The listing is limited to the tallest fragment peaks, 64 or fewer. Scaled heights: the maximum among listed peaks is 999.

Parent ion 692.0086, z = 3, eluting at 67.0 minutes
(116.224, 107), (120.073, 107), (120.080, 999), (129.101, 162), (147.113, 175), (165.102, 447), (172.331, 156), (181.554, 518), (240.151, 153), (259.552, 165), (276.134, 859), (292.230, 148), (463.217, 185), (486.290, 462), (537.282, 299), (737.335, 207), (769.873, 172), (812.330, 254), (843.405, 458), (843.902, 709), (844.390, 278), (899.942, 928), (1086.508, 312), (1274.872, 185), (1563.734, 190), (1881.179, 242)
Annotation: 120.080 [imm. F]; 899.942 [y15++]; 276.134 [b2]; 843.902 [b14++ isotope]; 486.290 [y4]; 843.405 [b14++]; 1086.508 [b9-NH3]; 463.217 [internal-IFSD]; 147.113 [y1]; 769.873 [y13++]; 129.101 [y1-H2O]
Candidate peptides:
1. FQIFSDLHDEEVQPEIK, probability 90%
Modifications: none; Calculated mass: 2073.0055 Da; Matched intensity: 61%; Cleavages seen: 5 of 16; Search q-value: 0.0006; Neutral mass: 2073.004 Da; Residues whose order the peaks leave open: F1-Q2, I3-F4, S5-Q13, E15-I16

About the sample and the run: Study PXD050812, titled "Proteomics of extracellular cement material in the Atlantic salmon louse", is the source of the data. The sample under study is from Lepeophtheirus salmonis. Cement dissected from adult female lice, SDS-PAGE with colloidal Coomassie, 100 kDa band excised, in-gel reduction, alkylation and trypsin digestion; nanoLC C18 Orbitrap Eclipse with FAIMS, DDA. Cleavage enzyme: trypsin. Acquisition: HCD on Orbitrap Eclipse.